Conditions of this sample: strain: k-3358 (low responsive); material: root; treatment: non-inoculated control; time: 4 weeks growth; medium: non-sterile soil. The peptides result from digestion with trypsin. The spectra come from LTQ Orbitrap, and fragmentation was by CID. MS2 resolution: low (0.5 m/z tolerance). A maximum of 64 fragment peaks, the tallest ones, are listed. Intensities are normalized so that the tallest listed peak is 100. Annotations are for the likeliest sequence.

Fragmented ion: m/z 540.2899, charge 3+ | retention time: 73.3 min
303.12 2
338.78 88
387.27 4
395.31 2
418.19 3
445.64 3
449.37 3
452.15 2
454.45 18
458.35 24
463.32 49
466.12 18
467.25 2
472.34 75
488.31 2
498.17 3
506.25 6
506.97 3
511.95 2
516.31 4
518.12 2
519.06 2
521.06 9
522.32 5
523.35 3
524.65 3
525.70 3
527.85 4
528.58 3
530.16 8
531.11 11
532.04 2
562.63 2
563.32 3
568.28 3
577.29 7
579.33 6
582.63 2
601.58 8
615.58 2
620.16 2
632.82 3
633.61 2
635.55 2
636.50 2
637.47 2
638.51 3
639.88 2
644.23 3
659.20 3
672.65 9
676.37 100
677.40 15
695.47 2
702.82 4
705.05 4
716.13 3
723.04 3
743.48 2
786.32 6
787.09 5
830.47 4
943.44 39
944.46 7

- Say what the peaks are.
  303.12 -> y2, 338.78 -> y5++, 463.32 -> b9-H2O++, 466.12 -> y3, 467.25 -> y3 iso1, 472.34 -> b9++, 516.31 -> b4, 521.06 -> b10++, 579.33 -> y4, 676.37 -> y5, 677.40 -> y5 iso1, 830.47 -> b8, 943.44 -> b9, 944.46 -> b9 iso1

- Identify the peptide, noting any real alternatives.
  TERESLGGLPLYQR
Estimated probability: 0.99

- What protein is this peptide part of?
  Cytochrome b-c1 complex subunit 7 (KIW84_060807, A0A9D4W0N2, Pisum sativum), residues 106 to 119.

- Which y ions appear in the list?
  y2, y3, y4 and y5.